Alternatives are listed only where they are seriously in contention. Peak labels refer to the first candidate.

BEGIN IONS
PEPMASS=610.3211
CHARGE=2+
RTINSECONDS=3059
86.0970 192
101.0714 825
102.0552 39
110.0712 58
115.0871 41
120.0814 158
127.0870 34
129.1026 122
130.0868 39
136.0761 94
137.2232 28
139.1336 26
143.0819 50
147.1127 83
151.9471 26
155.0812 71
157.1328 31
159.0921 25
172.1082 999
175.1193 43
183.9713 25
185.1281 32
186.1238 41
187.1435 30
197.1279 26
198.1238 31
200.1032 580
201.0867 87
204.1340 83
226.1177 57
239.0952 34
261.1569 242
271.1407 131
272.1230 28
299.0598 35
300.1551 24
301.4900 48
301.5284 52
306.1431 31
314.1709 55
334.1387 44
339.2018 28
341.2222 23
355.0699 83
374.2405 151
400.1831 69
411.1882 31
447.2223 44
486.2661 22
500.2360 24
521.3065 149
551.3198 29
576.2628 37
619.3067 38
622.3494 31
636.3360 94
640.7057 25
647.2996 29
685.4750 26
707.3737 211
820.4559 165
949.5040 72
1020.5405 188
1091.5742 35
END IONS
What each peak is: 147.1127 y1, 204.1340 y2, 261.1569 y3, 374.2405 y4, 521.3065 y5, 636.3360 y6, 707.3737 y7, 820.4559 y8, 949.5040 y9, 1020.5405 y10, 1091.5742 y11, 200.1032 b2, 271.1407 b3, 400.1831 b4, 129.1026 y1-H2O, 130.0868 y1-NH3, 186.1238 y2-H2O, 619.3067 y6-NH3, 101.0714 a1, 172.1082 a2, 115.0871 int(AA-CO), 143.0819 int(AA), 157.1328 int(IA-CO), 185.1281 int(IA), 201.0867 int(AE), 272.1230 int(AAE), 300.1551 int(IAD), 314.1709 int(AEI), 334.1387 int(ADF), 447.2223 int(IADF), 86.0970 immonium L/I, 102.0552 immonium E, 120.0814 immonium F
Ranked matches:
1. (+57.02)-AAAEIADFLGGK	high, 85%
2. something unlisted	very low, 15%
Chemical formula: C54H86N14O18; Precursor mass error: +2.6 ppm; Share of listed intensity explained: 82%; Bonds covered: 11 of 11; Organism: Streptomyces peucetius; Measured neutral mass: 1218.628 Da; Residues whose order the peaks leave open: none

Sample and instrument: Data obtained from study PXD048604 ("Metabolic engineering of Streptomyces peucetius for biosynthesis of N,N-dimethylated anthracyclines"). The sample comes from Streptomyces peucetius subsp. caesius. The industrial Streptomyces peucetius strain G001 was engineered with aclarubicin and rhodomycin pathway genes and a dnrS deletion to produce N,N-dimethylated anthracyclines. Label-free quantitative proteomics of the engineered strain MAG304, grown in E1 medium and harvested after 2, 3 or 4 days, was used to check whether the P450 DoxA is abundant enough. Peptides were generated by digestion with trypsin. The instrument in this experiment was Q Exactive HF; ions were fragmented by HCD.